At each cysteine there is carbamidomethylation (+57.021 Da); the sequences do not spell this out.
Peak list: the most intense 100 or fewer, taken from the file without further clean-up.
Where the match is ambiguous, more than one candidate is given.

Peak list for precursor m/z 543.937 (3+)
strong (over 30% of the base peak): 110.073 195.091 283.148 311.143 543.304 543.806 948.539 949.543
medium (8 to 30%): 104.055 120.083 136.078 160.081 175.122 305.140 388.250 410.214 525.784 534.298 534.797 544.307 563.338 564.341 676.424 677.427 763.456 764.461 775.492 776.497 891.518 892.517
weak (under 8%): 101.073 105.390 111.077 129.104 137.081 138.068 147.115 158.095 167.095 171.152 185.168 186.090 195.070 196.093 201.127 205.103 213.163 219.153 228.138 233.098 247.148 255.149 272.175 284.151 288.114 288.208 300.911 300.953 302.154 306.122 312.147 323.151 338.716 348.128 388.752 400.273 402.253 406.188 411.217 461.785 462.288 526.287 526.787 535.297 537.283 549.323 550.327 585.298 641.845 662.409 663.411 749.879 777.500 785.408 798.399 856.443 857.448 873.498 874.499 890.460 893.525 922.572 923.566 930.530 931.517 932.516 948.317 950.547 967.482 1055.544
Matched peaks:
  101.073 immonium Q
  104.055 immonium M
  110.073 immonium H
  111.077 immonium H isotope
  129.104 y1-18
  147.115 y1
  205.103 a2
  233.098 b2
  348.128 b3
  585.298 y10^2+
  641.845 y11^2+
  749.879 y13^2+
  785.408 y6
  856.443 y7
  857.448 y7 isotope
  967.482 y8-17
  1055.544 y9
First choice: MTDLNAQALEHMQK
Confidence: 0.99
Protein: Putative tetratricopeptide repeat family protein (YrrB) (BTBSAS_110055, A0A2X0QDH7)
Observed mass: 1628.789 Da
Apparently also in the isolation window: HGQTLFNLR [z=2] - y1 175.122, b2 195.091, y2 288.208, b3 323.151, y3 402.253, b5 537.283, y4 549.323, y5 662.409, y6 763.456, b7 798.399, y7 891.518, y8 948.539

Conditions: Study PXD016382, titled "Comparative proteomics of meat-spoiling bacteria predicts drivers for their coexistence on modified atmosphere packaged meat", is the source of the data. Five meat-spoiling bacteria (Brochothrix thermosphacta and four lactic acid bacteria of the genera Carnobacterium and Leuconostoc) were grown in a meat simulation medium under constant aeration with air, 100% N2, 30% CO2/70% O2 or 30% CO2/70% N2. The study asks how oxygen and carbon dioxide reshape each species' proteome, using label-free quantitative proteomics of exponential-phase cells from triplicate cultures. Conditions of this sample: material: bacterial cells; medium: meat simulation medium; time: exponential growth phase. Proteins were cut into peptides with trypsin. Acquired on Q Exactive HF-X with HCD.